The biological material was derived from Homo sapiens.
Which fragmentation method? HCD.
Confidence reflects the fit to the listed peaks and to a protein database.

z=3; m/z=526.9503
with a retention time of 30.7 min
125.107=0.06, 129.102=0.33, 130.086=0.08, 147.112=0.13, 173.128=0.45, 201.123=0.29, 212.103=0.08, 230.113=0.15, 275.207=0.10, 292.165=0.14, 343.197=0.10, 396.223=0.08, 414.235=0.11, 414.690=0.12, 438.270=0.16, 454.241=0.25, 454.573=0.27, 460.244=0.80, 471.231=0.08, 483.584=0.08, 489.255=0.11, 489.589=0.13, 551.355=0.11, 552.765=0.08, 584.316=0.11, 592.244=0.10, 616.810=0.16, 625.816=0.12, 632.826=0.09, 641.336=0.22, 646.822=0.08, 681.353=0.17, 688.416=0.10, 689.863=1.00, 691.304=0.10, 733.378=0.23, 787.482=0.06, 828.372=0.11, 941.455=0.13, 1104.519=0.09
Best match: LSPNNHEVHIYKK
Estimated confidence: 0.99
Intensity explained: 70%
Bonds covered: 10 of 12
Observed mass: 1577.829 Da
Residues the ladder does not order: N5-E7
Marked peaks: 129.10 (y1-18), 130.09 (y1-17), 147.11 (y1), 173.13 (a2), 201.12 (b2), 212.10 (internal PN), 275.21 (y2), 292.17 (internal YK), 438.27 (y3), 460.24 (y11^3), 489.26 (y12^3), 489.59 (y12^3 isotope), 551.36 (y4), 584.32 (y9^2), 592.24 (internal PNNHE), 632.83 (y10-17^2), 641.34 (y10^2), 681.35 (y11-17^2), 688.42 (y5), 689.86 (y11^2), 733.38 (y12^2), 787.48 (y6)